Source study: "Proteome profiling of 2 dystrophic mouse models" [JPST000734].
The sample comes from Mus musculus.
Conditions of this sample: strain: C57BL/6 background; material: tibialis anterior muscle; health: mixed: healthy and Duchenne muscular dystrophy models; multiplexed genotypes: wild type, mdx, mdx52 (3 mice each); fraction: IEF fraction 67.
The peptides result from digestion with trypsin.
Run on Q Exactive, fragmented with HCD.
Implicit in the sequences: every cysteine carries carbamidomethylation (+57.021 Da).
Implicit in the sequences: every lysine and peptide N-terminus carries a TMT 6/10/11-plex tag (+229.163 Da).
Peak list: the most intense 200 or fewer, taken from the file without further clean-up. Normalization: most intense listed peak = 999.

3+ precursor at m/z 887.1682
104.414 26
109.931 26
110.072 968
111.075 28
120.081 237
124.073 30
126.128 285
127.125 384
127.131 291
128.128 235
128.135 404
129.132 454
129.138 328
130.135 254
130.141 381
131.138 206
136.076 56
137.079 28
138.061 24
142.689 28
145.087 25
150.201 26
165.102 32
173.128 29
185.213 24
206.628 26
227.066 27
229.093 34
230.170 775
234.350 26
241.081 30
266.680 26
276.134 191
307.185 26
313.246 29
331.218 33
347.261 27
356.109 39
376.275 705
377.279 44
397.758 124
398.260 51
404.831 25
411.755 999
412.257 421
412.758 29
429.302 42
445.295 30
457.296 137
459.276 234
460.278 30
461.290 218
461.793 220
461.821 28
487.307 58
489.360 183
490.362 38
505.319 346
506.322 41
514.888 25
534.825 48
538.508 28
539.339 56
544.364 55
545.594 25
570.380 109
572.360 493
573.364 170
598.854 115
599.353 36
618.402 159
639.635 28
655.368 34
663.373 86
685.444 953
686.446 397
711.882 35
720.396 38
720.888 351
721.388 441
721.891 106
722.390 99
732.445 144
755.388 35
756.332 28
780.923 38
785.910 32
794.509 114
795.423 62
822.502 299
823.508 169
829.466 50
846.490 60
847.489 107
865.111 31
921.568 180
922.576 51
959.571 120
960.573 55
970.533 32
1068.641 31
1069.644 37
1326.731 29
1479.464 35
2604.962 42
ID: TQLLHVFQEDFILNNLEK, very high, 99%
Chemical formula: C117[13C]8H197N27[15N]2O34 | Monoisotopic mass: 2658.4787 Da | Error: +1.5 ppm | Intensity explained: 87% | Backbone bonds with an ion: 16 of 17 | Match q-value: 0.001 | Taxon: Mus musculus | Neutral mass: 2658.483 Da | Residues the ladder does not order: F11-I12
Identified fragments: [(110.072, "immonium H"), (111.075, "immonium H+i"), (120.081, "immonium F"), (126.128, "reporter ion"), (127.125, "reporter ion"), (127.131, "reporter ion"), (128.128, "reporter ion"), (128.135, "reporter ion"), (129.132, "reporter ion"), (129.138, "reporter ion"), (130.135, "reporter ion"), (130.141, "reporter ion"), (131.138, "reporter ion"), (229.093, "internal-NN"), (230.170, "intact tag"), (276.134, "internal-FQ"), (331.218, "b1"), (376.275, "y1"), (377.279, "y1+i"), (411.755, "b5^2"), (412.257, "b5^2+i"), (412.758, "b5^2+2i"), (459.276, "b2"), (460.278, "b2+i"), (461.290, "b6^2"), (461.793, "b6^2+i"), (487.307, "y2-H2O"), (505.319, "y2"), (506.322, "y2+i"), (534.825, "b7^2"), (544.364, "a3"), (572.360, "b3"), (573.364, "b3+i"), (598.854, "b8^2"), (599.353, "b8^2+i"), (618.402, "y3"), (663.373, "b9^2"), (685.444, "b4"), (686.446, "b4+i"), (711.882, "b10-H2O^2"), (720.888, "b10^2"), (721.388, "b10^2+i"), (721.891, "b10^2+2i"), (722.390, "b10^2+3i"), (732.445, "y4"), (785.910, "b11-NH3^2"), (794.509, "a5"), (822.502, "b5"), (823.508, "b5+i"), (829.466, "y5-NH3"), (846.490, "y5"), (921.568, "b6"), (922.576, "b6+i"), (959.571, "y6"), (960.573, "y6+i"), (1068.641, "b7"), (1069.644, "b7+i")]